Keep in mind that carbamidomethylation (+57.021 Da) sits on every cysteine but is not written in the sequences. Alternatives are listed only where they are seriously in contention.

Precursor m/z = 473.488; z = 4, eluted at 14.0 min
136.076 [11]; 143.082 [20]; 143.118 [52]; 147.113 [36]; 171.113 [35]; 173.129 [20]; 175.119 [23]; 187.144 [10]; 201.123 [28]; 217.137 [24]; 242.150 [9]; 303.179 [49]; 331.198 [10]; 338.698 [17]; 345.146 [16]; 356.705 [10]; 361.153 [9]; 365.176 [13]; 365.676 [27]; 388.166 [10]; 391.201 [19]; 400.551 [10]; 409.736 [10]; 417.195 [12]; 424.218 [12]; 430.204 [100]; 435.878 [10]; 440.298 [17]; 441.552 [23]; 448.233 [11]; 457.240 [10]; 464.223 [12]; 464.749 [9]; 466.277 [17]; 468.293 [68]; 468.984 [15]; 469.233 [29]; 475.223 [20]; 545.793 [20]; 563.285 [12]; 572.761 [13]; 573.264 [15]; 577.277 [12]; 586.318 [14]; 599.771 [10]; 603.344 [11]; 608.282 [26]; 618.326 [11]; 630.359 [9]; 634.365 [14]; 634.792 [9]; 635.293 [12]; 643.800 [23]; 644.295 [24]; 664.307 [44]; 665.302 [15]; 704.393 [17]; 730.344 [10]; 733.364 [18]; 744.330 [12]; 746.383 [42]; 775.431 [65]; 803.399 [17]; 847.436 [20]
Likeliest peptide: RTPIHAAATNGHSECLR
P(correct): 99%
Modifications: only the fixed ones | Chemical formula: C77H127N29O25S | Intensity explained: 33% | Backbone bonds with an ion: 10 of 16 | Protein: Serine/threonine-protein phosphatase 6 regulatory ankyrin repeat subunit A (ANKRD28, O15084) | Position in protein: 618-634 | Order not fixed by the main ion series: R1-I4, T9-G11, C15-L16
Marked peaks: 468.293 b4, 303.179 b5^2, 664.307 y5, 469.233 p-17^4, 608.282 y11^2, 175.119 y1, 643.800 y12^2, 475.223 y13^3, 545.793 b11^2, 338.698 b6^2, 440.298 a4, 468.984 p-18^4, 573.264 y10^2+i, 572.761 y10^2, 635.293 y12-17^2, 577.277 y4, 448.233 y3, 599.771 y11-17^2, 409.736 b8^2, 634.792 y12-18^2

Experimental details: The sample derives from Homo sapiens. Sample details: strain: U2OS; treatment: hydroxyurea; time: 24 h; extract: His10-SUMO-2 conjugate purification (denaturing). Proteolysis: trypsin. Ions fragmented via HCD.